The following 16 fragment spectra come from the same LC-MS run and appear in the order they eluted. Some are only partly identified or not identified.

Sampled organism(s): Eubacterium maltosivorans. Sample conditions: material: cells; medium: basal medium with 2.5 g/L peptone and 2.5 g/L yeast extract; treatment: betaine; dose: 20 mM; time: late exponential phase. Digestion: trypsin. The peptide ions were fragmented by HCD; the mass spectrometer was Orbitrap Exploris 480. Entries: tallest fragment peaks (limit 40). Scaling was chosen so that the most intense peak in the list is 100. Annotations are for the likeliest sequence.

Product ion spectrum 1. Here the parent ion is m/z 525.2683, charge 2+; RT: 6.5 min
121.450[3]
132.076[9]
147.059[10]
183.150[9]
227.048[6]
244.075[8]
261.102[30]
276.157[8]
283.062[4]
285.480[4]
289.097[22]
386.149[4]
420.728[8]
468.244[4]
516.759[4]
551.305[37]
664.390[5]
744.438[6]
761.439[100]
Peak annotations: 551.305 (y5); 276.157 (y5++); 664.390 (y6); 761.439 (y7); 468.244 (y8++); 289.097 (b2); 386.149 (b3); 261.102 (a2); 516.759 (p-NH3++)
Ranked matches: {"NC[Propionamide]PLPAHAR": "90%"}
Intensity explained: 77% | Organism: Eubacterium maltosivorans | Precursor neutral mass: 1048.522 Da

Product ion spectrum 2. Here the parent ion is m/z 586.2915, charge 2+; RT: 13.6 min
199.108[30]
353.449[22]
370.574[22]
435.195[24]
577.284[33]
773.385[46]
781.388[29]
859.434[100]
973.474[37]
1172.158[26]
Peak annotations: 435.195 (y3); 859.434 (y7); 973.474 (y8); 199.108 (b2); 577.284 (p-H2O++)
Ranked matches: {"TPNPDVLC[Propionamide]NK": "40%"}
Precursor neutral mass: 1170.568 Da

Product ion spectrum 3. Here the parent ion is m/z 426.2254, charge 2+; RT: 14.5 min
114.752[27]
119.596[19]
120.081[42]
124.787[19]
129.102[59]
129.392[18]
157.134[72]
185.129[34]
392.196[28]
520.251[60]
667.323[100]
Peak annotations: 392.196 (y3); 520.251 (y5); 667.323 (y6); 185.129 (b2); 129.102 (y1-H2O); 157.134 (a2); 120.081 (imm. F)
Ranked matches: {"ALFGAC[Propionamide]AK": "40%"}
Precursor neutral mass: 850.436 Da

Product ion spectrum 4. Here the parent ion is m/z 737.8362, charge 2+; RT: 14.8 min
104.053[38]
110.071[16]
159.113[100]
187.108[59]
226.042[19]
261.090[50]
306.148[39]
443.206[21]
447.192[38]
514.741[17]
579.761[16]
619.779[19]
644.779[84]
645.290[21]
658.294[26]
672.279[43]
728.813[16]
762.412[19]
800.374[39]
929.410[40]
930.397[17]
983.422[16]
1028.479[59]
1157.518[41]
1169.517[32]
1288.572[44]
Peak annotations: 306.148 (y2); 443.206 (y3); 672.279 (y5); 800.374 (y6); 929.410 (y7); 1028.479 (y8); 514.741 (y8++); 1157.518 (y9); 1288.572 (y10); 644.779 (y10++); 187.108 (b2); 447.192 (b4); 1169.517 (b10); 159.113 (a2); 261.090 (internal-ME); 104.053 (imm. M); 110.071 (imm. H)
Ranked matches: {"SVMEVEKNDHC[Propionamide]I": "75%"}
Precursor neutral mass: 1473.658 Da

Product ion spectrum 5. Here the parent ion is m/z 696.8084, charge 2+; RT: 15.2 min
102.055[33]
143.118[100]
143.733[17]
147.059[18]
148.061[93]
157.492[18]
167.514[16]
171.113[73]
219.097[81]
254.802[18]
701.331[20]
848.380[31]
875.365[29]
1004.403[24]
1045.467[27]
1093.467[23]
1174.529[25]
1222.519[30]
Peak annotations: 148.061 (y1); 219.097 (y2); 848.380 (y7); 1093.467 (y9); 1222.519 (y10); 171.113 (b2); 1045.467 (b9); 1174.529 (b10); 143.118 (a2); 102.055 (imm. E)
Ranked matches: {"AVEC[Propionamide]AKGWEEAE": "75%"}
Precursor neutral mass: 1391.602 Da

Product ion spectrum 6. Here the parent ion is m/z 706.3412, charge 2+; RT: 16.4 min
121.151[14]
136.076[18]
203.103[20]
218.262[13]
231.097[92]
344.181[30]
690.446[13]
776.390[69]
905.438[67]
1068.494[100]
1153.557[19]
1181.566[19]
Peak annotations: 776.390 (y7); 905.438 (y8); 1068.494 (y9); 231.097 (b2); 344.181 (b3); 203.103 (a2); 136.076 (imm. Y)
Ranked matches: {"TEIYEGTSEVQR": "90%"}
Intensity explained: 84% | Precursor neutral mass: 1410.668 Da

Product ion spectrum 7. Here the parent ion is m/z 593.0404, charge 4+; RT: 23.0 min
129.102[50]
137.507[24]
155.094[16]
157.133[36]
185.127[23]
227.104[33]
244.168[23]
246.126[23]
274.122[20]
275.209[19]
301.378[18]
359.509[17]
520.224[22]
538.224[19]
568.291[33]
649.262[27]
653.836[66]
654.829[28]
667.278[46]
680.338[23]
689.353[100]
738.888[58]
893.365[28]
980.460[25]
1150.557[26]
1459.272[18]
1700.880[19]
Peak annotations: 275.209 (y2); 980.460 (y8); 1150.557 (y10); 653.836 (y12++); 689.353 (y13++); 738.888 (y14++); 568.291 (y16+++); 274.122 (b2); 538.224 (b4); 667.278 (b5); 893.365 (b7); 129.102 (y1-H2O); 680.338 (y13-H2O++); 520.224 (b4-H2O); 649.262 (b5-H2O); 246.126 (a2); 227.104 (internal-EP)
Ranked matches: {"C[Propionamide]VYTEPEVAGVGLTEKDCEKK": "40%"}
Precursor neutral mass: 2368.132 Da

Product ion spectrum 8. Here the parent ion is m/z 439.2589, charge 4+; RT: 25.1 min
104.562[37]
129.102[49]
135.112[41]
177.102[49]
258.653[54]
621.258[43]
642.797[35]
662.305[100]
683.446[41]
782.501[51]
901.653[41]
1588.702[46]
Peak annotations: 662.305 (y5); 129.102 (b2++); 683.446 (b6); 782.501 (b7)
Ranked matches: {"KKLEAIVPVINNQMR as its M+1 isotope": "85%"}
Intensity explained: 41% | Organism: Eubacterium maltosivorans | Precursor neutral mass: 1753.006 Da (M+1 peak)

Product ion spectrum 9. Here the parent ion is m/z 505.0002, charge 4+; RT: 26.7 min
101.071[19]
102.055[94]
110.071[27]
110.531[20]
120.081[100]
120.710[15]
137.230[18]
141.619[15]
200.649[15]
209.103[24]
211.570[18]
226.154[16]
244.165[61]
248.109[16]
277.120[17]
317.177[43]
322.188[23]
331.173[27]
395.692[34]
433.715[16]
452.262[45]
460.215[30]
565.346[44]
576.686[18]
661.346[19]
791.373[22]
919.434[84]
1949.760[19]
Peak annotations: 244.165 (y2); 452.262 (y4); 565.346 (y5); 209.103 (b2); 661.346 (b8); 331.173 (b8++); 395.692 (b9++); 919.434 (b10); 460.215 (b10++); 226.154 (y2-H2O); 248.109 (b3-H2O); 277.120 (internal-EF); 322.188 (internal-IAH); 101.071 (imm. Q); 102.055 (imm. E); 110.071 (imm. H); 120.081 (imm. F)
Ranked matches: {"AHGAGLT[Dehydrated]AEEFEEQIAHPK": "25%", "AHGAGLTAE[Dehydrated]EFEEQIAHPK": "5%"}
Positional isomers that this scan does not fully resolve.
Precursor neutral mass: 2015.972 Da

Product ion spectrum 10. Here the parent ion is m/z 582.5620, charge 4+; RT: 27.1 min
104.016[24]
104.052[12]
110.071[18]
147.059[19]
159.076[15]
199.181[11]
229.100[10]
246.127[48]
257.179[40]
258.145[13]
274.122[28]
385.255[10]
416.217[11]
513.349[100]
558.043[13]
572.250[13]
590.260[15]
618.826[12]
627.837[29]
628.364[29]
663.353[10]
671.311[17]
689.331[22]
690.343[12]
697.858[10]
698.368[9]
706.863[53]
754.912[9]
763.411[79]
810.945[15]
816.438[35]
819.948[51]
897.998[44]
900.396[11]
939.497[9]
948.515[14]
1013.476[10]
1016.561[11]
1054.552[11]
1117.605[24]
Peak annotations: 513.349 (y4); 257.179 (y4++); 816.438 (y7); 1016.561 (y9); 1117.605 (y10); 627.837 (y11++); 663.353 (y12++); 706.863 (y13++); 763.411 (y14++); 819.948 (y15++); 897.998 (y17++); 948.515 (y18++); 274.122 (b2); 590.260 (b6); 689.331 (b7); 618.826 (y11-H2O++); 697.858 (y13-H2O++); 810.945 (y15-H2O++); 572.250 (b6-H2O); 671.311 (b7-H2O); 246.127 (a2); 159.076 (internal-GT); 258.145 (internal-TGV); 104.052 (imm. M); 110.071 (imm. H)
Ranked matches: {"VC[Propionamide]GTTGVILSAHTSLGMDPIRK": "75%"}
Precursor neutral mass: 2326.219 Da

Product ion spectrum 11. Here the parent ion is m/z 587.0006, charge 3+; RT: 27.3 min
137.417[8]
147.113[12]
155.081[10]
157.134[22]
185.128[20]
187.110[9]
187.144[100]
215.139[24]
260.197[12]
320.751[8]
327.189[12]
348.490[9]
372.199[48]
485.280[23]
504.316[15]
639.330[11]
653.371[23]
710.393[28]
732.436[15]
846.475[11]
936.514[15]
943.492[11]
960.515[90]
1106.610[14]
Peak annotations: 372.199 (y4); 485.280 (y5); 653.371 (y7); 327.189 (y7++); 710.393 (y8); 639.330 (y13++); 185.128 (b2); 936.514 (b9); 1106.610 (b11); 157.134 (a2)
Ranked matches: {"AIIAIHDTTLGPALGGT[Dehydrated]R": "35%"}
Precursor neutral mass: 1757.980 Da

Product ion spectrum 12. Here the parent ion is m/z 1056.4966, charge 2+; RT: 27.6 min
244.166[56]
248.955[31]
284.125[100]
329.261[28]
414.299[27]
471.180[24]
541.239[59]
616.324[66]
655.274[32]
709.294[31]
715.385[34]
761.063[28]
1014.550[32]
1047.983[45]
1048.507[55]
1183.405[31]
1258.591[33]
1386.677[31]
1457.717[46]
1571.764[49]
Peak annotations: 244.166 (y2); 616.324 (y5); 715.385 (y6); 1014.550 (y9); 1386.677 (y12); 1457.717 (y13); 1571.764 (y14); 284.125 (b3); 541.239 (b5); 655.274 (b6); 709.294 (b7-NH3); 1047.983 (p-NH3++)
Ranked matches: {"PADWANAQDEAVEVKDEPK": "90%"}
Intensity explained: 69% | Organism: Eubacterium maltosivorans | Precursor neutral mass: 2110.979 Da

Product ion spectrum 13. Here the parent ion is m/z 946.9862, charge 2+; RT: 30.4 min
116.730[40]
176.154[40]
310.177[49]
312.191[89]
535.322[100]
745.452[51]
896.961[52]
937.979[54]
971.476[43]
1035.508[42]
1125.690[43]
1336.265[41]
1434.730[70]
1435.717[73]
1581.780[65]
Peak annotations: 310.177 (y2); 535.322 (y4); 745.452 (y6); 1434.730 (y13); 1581.780 (y14); 312.191 (b3); 937.979 (p-H2O++)
Ranked matches: {"TPIFGTEASDEPLPKYK": "90%"}
Intensity explained: 56% | Organism: Eubacterium maltosivorans | Precursor neutral mass: 1891.958 Da

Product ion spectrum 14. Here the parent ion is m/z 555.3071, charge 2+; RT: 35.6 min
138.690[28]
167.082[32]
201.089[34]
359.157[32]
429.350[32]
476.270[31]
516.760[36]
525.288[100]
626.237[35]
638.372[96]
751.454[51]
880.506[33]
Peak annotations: 525.288 (y5); 638.372 (y6); 751.454 (y7); 880.506 (y8); 476.270 (y9++); 359.157 (b4); 201.089 (internal-AE)
Ranked matches: {"GTAEIIHAAAR": "99%"}
Intensity explained: 70% | Organism: Eubacterium maltosivorans | Precursor neutral mass: 1108.600 Da

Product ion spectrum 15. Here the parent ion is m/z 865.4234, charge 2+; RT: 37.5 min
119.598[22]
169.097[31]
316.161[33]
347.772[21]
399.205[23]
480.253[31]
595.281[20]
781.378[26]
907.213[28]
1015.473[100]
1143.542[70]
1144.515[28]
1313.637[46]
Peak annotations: 480.253 (y4); 595.281 (y5); 781.378 (y6); 1015.473 (y8); 1143.542 (y10); 1313.637 (y12); 169.097 (b2); 316.161 (b3); 399.205 (b4-H2O)
Ranked matches: {"PAFTGLGAPHWDAYAR": "99%"}
Intensity explained: 79% | Organism: Eubacterium maltosivorans | Precursor neutral mass: 1728.832 Da

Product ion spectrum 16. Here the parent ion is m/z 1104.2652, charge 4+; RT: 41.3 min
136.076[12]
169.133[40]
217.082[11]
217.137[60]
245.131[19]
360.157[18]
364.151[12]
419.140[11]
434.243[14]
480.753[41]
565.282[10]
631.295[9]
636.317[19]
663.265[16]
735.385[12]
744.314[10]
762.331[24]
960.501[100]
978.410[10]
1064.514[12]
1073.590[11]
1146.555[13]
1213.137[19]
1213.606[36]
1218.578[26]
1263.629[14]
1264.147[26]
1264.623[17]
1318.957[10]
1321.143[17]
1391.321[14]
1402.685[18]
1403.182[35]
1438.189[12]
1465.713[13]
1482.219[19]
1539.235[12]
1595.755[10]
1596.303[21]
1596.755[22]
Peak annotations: 434.243 (y3); 565.282 (y4); 636.317 (y5); 735.385 (y6); 960.501 (y8); 480.753 (y8++); 1073.590 (y9); 1263.629 (y21++); 1321.143 (y22++); 1402.685 (y23++); 1438.189 (y24++); 1595.755 (y27++); 245.131 (b2); 360.157 (b3); 663.265 (b6); 762.331 (b7); 978.410 (b9); 744.314 (b7-H2O); 217.137 (a2); 217.082 (internal-DT); 364.151 (internal-TDF); 419.140 (internal-DTSD); 136.076 (imm. Y); 1403.182 (y23++ 13C)
Ranked matches: {"LMDTSDVTDFVNNSAYDTPDLDKTKEDFYLPQVAMC[Propionamide]LK": "40%"}
Precursor neutral mass: 4413.032 Da